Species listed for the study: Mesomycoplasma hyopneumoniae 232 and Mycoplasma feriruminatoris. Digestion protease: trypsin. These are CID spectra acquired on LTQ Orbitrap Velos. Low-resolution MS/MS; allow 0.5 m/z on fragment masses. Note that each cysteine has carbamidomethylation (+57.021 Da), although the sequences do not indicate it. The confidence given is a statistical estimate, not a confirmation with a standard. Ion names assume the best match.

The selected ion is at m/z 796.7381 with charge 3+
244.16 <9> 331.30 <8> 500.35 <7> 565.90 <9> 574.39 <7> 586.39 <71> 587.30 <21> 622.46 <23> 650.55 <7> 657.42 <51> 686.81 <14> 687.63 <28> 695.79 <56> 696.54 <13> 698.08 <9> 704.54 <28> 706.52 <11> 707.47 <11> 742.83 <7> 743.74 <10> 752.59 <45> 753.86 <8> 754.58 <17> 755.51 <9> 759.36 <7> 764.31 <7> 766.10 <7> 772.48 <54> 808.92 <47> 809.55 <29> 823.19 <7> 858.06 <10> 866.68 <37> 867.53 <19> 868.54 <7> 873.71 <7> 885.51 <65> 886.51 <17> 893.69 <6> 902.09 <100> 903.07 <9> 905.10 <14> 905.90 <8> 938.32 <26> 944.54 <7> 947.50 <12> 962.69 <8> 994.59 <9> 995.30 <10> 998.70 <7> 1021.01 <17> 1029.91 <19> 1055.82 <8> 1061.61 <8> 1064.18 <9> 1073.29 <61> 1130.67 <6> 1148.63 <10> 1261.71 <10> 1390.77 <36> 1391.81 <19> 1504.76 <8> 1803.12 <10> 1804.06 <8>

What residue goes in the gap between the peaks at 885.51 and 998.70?
Taking the difference yields 113.19, in agreement with leucine or isoleucine (L/I), residue mass 113.08.

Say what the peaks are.
b16²⁺	902.09
y6	586.39
y9	885.51
b20²⁺	1073.29
b12²⁺	695.79
y8	772.48
y7	657.42
b14²⁺	808.92
b13²⁺	752.59
b15²⁺	866.68
b12	1390.77
b6	704.54
b11-H2O²⁺	622.46
y6 iso1	587.30
b12 iso1	1391.81
b19²⁺	1029.91
y9 iso1	886.51
b12-H2O²⁺	686.81
b8	947.50
b11	1261.71
b10	1148.63
y2	244.16
b20-H2O²⁺	1064.18
b9	1061.61
y3	331.30
y10	998.70
b5-NH3	574.39

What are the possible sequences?
QGIYEINENSLEILDAPSASPK
Confidence in the match: 0.98